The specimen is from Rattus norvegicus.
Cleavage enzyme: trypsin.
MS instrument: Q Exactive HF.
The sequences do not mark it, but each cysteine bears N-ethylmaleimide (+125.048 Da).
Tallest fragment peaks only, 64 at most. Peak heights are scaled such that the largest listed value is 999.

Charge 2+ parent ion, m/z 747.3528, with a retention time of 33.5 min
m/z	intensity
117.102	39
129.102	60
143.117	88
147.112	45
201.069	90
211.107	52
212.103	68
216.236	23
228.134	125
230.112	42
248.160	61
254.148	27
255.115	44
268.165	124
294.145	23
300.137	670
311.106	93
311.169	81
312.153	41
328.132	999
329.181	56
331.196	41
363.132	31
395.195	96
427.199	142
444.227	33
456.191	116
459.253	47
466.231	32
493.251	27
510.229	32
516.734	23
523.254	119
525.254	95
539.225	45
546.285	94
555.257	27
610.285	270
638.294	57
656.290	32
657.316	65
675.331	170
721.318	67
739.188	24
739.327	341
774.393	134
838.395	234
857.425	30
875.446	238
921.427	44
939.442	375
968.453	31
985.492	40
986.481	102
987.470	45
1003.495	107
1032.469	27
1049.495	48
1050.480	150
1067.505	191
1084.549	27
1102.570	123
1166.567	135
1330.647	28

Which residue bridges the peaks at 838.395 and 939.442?
A gap of 101.047 fits threonine (T), residue mass 101.048.

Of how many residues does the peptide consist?
Length: 13 residues.

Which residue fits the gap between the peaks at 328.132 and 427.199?
The spacing of 99.067 matches valine (V), whose residue mass is 99.068.

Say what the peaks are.
147.112: y(1), 248.160: y(2), 395.195: y(3), 466.231: y(4), 523.254: y(5), 610.285: y(6), 739.327: y(7), 838.395: y(8), 939.442: y(9), 1067.505: y(10), 1166.567: y(11), 328.132: b(2), 427.199: b(3), 555.257: b(4), 129.102: y(1)-18, 331.196: y(3)-64, 459.253: y(5)-64, 546.285: y(6)-64, 675.331: y(7)-64, 721.318: y(7)-18, 774.393: y(8)-64, 875.446: y(9)-64, 921.427: y(9)-18, 1003.495: y(10)-64, 1049.495: y(10)-18, 1050.480: y(10)-17, 525.254: y(10)-18^2, 1102.570: y(11)-64, 638.294: b(5)-18, 300.137: a(2), 212.103: internal-QT-18, 228.134: internal-VQ, 230.112: internal-QT, 311.169: internal-VQT-18, 329.181: internal-VQT, 363.132: internal-SGAM(+15.99), 456.191: internal-CVQ

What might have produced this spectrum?
VCVQTVESGAM(+15.99)TK
Estimated probability: 99%